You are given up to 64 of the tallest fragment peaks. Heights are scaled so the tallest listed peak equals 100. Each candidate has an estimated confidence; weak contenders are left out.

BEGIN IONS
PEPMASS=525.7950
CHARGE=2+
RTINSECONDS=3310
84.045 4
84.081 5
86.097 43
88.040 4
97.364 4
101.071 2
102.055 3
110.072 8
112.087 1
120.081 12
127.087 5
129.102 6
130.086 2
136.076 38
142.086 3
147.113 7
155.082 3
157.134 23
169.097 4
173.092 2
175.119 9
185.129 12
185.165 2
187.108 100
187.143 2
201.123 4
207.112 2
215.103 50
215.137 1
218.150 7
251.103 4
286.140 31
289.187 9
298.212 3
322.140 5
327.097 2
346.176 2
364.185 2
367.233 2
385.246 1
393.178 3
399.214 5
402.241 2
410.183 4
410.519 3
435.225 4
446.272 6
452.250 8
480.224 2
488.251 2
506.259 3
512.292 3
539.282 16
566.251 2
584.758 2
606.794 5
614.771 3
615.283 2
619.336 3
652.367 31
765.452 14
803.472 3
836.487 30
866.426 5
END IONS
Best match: DVAILSYAAK (prob. 99%)
Modifications: none
Mass error: -0.3 ppm
Cleavages seen: 8 of 9
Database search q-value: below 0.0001
Organism: Paracoccus denitrificans
Peak labels: y1 at 147.113 | y2 at 218.150 | y3 at 289.187 | y4 at 452.250 | y5 at 539.282 | y6 at 652.367 | y7 at 765.452 | y8 at 836.487 | b2 at 215.103 | b3 at 286.140 | y1-18 at 129.102 | y1-17 at 130.086 | y2-17 at 201.123 | y4-17 at 435.225 | a1 at 88.040 | a2 at 187.108 | internal AI-28 at 157.134 | internal AI at 185.129 | internal SY at 251.103 | internal AIL at 298.212 | internal SYA at 322.140 | internal LSY-18 at 346.176 | internal LSY at 364.185 | internal AILS at 385.246 | internal SYAA at 393.178 | Imm-K-17 at 84.081 | Imm-L/I at 86.097 | Imm-Y at 136.076

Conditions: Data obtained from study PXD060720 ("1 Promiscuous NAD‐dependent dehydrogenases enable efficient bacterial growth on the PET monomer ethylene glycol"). Species: Paracoccus denitrificans SD1. The sample: material: cells. Digest: trypsin. Mass spectrometer Orbitrap Exploris 480, fragmentation HCD.